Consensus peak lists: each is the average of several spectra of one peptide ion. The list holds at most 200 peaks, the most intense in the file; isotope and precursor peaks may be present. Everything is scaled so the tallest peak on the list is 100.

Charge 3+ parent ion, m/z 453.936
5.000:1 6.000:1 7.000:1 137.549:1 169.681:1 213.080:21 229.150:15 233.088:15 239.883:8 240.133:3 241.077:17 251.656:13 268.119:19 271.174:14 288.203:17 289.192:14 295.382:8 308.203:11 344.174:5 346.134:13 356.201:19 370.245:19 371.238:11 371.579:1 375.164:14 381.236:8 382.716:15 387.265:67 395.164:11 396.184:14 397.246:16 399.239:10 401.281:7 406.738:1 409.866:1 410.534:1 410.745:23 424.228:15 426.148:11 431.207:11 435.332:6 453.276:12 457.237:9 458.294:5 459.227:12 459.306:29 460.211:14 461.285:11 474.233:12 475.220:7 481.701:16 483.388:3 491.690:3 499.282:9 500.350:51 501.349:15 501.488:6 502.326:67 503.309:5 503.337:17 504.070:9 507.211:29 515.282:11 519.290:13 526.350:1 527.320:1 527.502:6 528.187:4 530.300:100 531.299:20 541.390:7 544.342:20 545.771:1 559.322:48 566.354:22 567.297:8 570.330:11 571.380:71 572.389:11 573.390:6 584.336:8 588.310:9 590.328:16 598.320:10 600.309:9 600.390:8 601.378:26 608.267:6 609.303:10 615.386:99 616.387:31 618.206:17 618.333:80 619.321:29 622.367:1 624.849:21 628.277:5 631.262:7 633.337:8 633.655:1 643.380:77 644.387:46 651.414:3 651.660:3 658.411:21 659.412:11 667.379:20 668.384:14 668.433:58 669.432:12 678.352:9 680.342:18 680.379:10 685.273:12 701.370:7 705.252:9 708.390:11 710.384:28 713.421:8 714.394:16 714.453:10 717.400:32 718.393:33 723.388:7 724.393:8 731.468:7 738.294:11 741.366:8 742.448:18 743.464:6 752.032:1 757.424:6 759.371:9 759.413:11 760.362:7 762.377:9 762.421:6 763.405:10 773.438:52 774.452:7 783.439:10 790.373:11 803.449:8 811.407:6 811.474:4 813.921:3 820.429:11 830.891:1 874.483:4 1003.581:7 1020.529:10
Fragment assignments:
  271.17 y2-NH3
  288.20 y2
  370.25 y3-NH3
  387.27 y3
  458.29 y4
  530.30 b4
  531.30 b4 iso1
  584.34 b10-H2O++
  615.39 a5
  616.39 a5 iso1
  618.33 y5
  643.38 b5
  644.39 b5 iso1
  680.38 precursor++
  714.45 a6
  717.40 y6
  742.45 b6
  743.46 b6 iso1
Proposed sequence: IRPYIVC(+57.02)AVLR
Estimated confidence: very high, 99%
Modified residues: carbamidomethylation on C7 | Molecular formula: C62H106N18O14S | Matched intensity: 29% | Residues whose order the peaks leave open: I1-Y4, L10-R11

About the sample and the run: Sample organism: Zea mays. MS/MS fragmentation: CID.